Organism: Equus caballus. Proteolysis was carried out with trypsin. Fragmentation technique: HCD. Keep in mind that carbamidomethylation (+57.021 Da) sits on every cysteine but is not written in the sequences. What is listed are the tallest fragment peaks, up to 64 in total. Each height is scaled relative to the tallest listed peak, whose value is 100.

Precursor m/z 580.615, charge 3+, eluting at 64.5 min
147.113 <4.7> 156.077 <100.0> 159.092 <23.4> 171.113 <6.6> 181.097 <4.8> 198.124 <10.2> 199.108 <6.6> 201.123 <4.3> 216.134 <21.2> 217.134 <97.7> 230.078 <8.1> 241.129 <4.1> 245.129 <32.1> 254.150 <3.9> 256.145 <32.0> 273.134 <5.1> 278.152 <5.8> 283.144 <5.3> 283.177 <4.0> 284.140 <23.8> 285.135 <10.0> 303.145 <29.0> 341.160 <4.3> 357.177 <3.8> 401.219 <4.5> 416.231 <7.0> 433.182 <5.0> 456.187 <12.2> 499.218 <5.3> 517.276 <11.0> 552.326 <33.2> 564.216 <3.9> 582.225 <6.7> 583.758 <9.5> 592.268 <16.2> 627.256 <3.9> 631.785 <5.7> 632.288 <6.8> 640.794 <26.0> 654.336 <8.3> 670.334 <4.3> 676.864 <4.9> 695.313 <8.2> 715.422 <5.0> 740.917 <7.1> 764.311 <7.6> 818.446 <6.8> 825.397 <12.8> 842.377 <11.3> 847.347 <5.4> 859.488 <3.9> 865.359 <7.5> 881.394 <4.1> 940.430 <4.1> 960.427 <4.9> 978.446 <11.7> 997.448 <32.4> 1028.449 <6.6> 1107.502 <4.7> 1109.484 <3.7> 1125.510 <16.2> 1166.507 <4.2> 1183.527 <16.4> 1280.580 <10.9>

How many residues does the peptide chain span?
A total of 15 residues.

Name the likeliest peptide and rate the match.
SKPFPWGDGNHTLFH
Match confidence: 99%

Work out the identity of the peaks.
156.077 → y1+
303.145 → y2+
416.231 → y3+
517.276 → y4+
654.336 → y5+
825.397 → y7+
940.430 → y8+
997.448 → y9+
1183.527 → y10+
592.268 → y10++
1280.580 → y11+
640.794 → y11++
216.134 → b2+
285.135 → y2-H2O+
1166.507 → y10-NH3+
583.758 → y10-NH3++
631.785 → y11-H2O++
198.124 → b2-H2O+
199.108 → b2-NH3+
217.134 → int(PF-CO)
230.078 → int(GDG)
245.129 → int(PF)
256.145 → int(PW-CO)
284.140 → int(PW)
341.160 → int(PWG)
456.187 → int(PWGD)
627.256 → int(PWGDGN)
159.092 → immonium W
632.288 → y11-H2O++ isotope

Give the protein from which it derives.
Cytochrome c oxidase subunit (COX6A1, F6RVC7), residues 158 to 172.

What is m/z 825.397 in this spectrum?
The peak at m/z 825.397 is assigned to y7+, which represents the last 7 residues (GNHTLFH), charge 1+.

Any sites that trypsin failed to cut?
No missed cleavages.